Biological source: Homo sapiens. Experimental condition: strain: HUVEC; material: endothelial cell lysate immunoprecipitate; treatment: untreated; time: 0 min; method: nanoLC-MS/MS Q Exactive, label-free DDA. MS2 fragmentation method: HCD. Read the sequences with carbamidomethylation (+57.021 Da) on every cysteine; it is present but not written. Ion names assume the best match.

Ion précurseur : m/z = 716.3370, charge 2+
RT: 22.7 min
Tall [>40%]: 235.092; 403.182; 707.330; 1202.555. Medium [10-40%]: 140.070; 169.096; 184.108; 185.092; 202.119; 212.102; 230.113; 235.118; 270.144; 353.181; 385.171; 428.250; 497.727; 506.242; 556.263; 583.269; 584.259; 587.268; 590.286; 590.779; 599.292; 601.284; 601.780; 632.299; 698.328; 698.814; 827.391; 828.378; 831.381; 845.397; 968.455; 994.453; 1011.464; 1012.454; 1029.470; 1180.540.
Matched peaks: int(PA) = 169.096; int(PS) = 185.092; a2 = 202.119; b2-H2O = 212.102; b2 = 230.113; y2 = 235.092; int(PH) = 235.118; int(PAT) = 270.144; int(PSPA) = 353.181; y4-H2O = 385.171; y4 = 403.182; b9-H2O++ = 506.242; b5-H2O = 583.269; b5-NH3 = 584.259; y6 = 587.268; b11-H2O++ = 590.286; b11-NH3++ = 590.779; b11++ = 599.292; b5 = 601.284; y11++ = 601.780; b6 = 698.328; p-H2O++ = 707.330; b7-H2O = 827.391; b7-NH3 = 828.378; y8 = 831.381; b7 = 845.397; y9 = 968.455; b9-H2O = 1011.464; b9-NH3 = 1012.454; b9 = 1029.470; b11-NH3 = 1180.540; y11 = 1202.555
First choice: QTPHHPFPSPATD
Certainty: 99%
Competing matches: none
Mods: none | Molecular formula: C64H90N18O20 | Protein: Breast cancer anti-estrogen resistance protein 1 (BCAR1, P56945) | Position in protein: 151-163 | Order not shown by the fragments: Q1-T2, P3-H4, P8-S9, P10-A11, T12-D13